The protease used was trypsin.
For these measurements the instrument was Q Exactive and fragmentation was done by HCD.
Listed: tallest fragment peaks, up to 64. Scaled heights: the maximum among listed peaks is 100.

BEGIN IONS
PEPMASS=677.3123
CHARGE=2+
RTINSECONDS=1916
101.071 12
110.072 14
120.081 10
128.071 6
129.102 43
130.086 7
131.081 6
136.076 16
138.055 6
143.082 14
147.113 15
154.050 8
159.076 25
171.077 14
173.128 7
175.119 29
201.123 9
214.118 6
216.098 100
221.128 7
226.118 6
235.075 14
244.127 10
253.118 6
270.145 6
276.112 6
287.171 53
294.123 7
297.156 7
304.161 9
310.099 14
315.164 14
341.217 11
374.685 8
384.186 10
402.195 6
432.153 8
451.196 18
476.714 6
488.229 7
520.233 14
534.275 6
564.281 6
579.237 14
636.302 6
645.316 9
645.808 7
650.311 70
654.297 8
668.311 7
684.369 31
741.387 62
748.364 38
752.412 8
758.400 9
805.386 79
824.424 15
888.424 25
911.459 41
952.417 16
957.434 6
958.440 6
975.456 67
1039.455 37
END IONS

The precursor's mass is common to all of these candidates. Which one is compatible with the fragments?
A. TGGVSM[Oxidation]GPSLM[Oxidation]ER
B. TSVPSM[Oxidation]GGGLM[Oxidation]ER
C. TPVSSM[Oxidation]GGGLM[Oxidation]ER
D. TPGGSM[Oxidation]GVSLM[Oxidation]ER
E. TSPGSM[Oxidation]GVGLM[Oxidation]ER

A
For the b and y ions, the match counts are 15 for A, 4 for B, 4 for C, 4 for D and 4 for E.

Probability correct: 99%
Peak labels: a2 (131.081), b2 (159.076), y1 (175.119), int(GGV) (214.118), b3 (216.098), int(GVS-H2O) (226.118), int(GVS) (244.127), a4 (287.171), b4-H2O (297.156), y2 (304.161), b4 (315.164), y6(2+) (374.685), b5-H2O (384.186), b5 (402.195), y3 (451.196), y8(2+) (476.714), y9-CH4SO(2+) (488.229), y9(2+) (520.233), y4 (564.281), prec-H2O(2+) (668.311), y6-CH4SO (684.369), y7-CH4SO (741.387), y6 (748.364), y7 (805.386), y8-CH4SO (888.424), y8 (952.417), y9-CH4SO (975.456), y9 (1039.455)